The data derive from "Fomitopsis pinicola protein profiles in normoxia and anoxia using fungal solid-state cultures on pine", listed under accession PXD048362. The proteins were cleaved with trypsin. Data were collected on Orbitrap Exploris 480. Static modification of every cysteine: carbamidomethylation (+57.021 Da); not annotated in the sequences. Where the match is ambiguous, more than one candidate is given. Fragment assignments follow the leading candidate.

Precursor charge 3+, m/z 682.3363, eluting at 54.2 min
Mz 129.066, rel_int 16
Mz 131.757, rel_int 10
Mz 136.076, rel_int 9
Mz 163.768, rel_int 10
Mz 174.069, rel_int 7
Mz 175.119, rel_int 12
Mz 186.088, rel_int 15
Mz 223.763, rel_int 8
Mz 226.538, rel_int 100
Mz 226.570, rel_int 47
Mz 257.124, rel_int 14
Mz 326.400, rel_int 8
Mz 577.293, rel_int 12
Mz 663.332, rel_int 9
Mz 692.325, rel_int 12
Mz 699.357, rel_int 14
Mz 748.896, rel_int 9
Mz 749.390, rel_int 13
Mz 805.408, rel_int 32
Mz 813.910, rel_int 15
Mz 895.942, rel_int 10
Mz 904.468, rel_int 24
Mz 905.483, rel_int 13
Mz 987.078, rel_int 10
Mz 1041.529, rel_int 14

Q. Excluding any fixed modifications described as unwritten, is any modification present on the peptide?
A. No.

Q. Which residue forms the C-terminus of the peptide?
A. Residue: arginine (R).

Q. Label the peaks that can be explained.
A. 129.07 [b2], 136.08 [imm Y], 175.12 [y1], 257.12 [b3], 577.29 [y5], 692.33 [y6], 699.36 [y12^2+], 748.90 [y13^2+], 805.41 [y7], 904.47 [y8], 1041.53 [y9]

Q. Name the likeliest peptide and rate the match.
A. AGQYEVENLHVIDEATTR
Match confidence: 99%

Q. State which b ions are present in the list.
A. b2 and b3.

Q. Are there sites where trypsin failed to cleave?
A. None.

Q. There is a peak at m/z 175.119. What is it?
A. m/z 175.119 is identified as y1, representing the last residue (R), charge 1+.